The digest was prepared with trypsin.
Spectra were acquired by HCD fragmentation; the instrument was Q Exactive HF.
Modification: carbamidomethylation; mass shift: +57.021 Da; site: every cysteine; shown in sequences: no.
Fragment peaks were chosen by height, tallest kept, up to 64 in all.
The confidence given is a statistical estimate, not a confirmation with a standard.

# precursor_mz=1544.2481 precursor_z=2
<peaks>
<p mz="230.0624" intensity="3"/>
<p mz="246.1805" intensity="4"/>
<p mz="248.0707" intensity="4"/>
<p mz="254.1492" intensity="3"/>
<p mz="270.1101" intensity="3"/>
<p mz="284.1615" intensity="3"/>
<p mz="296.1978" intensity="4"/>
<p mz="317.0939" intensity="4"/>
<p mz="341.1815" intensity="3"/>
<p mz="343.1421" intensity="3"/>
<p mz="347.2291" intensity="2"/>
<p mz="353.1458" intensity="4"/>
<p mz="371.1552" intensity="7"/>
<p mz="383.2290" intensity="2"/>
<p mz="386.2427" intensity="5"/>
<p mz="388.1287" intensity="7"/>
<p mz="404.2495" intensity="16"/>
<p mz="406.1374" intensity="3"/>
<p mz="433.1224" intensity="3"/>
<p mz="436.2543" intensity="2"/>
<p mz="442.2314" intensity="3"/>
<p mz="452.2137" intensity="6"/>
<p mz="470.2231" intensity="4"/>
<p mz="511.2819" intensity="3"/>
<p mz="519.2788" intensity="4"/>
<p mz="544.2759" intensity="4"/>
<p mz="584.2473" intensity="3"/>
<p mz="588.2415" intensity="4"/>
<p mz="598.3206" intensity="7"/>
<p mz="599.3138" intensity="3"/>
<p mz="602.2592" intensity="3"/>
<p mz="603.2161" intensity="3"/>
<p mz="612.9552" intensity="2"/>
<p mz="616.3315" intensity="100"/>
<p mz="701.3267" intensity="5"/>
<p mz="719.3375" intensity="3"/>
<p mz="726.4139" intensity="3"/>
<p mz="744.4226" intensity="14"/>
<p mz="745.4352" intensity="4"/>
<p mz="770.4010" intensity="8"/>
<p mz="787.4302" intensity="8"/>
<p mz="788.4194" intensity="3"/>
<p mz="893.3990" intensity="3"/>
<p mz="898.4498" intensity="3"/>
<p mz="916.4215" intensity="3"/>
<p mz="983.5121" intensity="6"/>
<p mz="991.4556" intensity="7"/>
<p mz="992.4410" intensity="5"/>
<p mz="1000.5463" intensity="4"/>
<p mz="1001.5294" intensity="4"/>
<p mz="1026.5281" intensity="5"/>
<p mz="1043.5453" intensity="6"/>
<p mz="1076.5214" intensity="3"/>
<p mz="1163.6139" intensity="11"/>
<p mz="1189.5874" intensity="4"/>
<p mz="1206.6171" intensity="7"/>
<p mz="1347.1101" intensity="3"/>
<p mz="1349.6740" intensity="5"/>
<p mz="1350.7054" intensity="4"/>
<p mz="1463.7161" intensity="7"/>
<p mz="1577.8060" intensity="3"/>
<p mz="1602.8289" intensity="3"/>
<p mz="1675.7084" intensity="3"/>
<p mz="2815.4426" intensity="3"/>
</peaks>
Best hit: unknown
Observed mass: 3086.482 Da